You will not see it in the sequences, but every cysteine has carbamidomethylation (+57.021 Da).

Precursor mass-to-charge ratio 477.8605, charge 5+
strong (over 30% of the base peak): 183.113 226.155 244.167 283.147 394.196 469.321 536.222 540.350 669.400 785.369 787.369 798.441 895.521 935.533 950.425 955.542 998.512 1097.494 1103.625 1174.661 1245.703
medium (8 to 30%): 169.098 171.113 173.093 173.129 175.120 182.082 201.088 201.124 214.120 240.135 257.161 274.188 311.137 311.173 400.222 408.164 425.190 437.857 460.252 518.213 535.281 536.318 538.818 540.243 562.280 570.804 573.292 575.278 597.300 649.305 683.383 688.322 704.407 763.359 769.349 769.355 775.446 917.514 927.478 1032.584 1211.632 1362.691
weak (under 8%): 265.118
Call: KAEAPKPAAAPAAAAAAEEEAPKPK
Confidence: confident, 99%
Modifications: none
Backbone bonds with an ion: 14 of 24
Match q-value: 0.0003
Protein's organism: Sordaria macrospora
Precursor neutral mass: 2384.266 Da
Order taken from the database: K1-A4, P5-A10, P22-K23, P24-K25
Matched peaks: int. AP (169.10), int. AE-CO (173.09), b2-NH3 (183.11), int. AE (201.09), int. AAA (214.12), y2-H2O (226.16), b5-H2O++ (240.14), y2 (244.17), b3-H2O (311.17), b4 (400.22), y4 (469.32), y10++ (535.28), int. PKPAAA (536.32), y5 (540.35), y11-NH3++ (562.28), y11++ (570.80), y6 (669.40), b7-H2O (704.41), b8-H2O (775.45), y7 (798.44), b10-H2O (917.51), y8 (927.48), b10 (935.53), y9 (998.51), b11 (1032.58), b12 (1103.63), b13 (1174.66), y12 (1211.63), b14 (1245.70)

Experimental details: The specimen is from Sordaria macrospora. Proteins were digested with trypsin. Recorded on Q Exactive HF. Processing: isotope clusters collapsed and converted to charge 1; other peaks left as measured.